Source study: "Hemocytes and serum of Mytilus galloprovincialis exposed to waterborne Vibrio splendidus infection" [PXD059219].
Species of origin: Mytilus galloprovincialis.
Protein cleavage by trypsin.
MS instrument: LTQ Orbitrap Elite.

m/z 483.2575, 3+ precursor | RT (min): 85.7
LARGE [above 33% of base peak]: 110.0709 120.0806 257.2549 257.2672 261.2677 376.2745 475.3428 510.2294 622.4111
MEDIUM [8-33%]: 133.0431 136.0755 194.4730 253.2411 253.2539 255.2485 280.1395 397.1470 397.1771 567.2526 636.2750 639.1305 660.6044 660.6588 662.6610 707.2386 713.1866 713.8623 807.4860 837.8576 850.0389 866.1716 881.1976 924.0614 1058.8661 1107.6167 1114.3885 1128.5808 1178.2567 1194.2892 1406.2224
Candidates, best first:
* HGSDLGC[Carbamidomethyl]VFVK[TMT6plex] | 0.99
Mods: carbamidomethylation on C7 and a TMT 6/10/11-plex tag on K11 | Formula: C61[13C]4H103N16[15N]O18S | Monoisotopic mass: 1446.7492 Da | Intensity explained: 40% | Bond coverage: 6 of 10 | Protein: CD164 antigen (MGAL_10B018942, A0A8B6H0I2) | Position in protein: 29-39 | Protein's organism: Mytilus galloprovincialis | Residues the ladder does not order: H1-D4, C7-V8
Explained peaks: 110.0709 -> H immonium, 120.0806 -> F immonium, 133.0431 -> C(cam) immonium, 376.2745 -> y(1), 397.1470 -> b(4), 475.3428 -> y(2), 510.2294 -> b(5), 567.2526 -> b(6), 622.4111 -> y(3)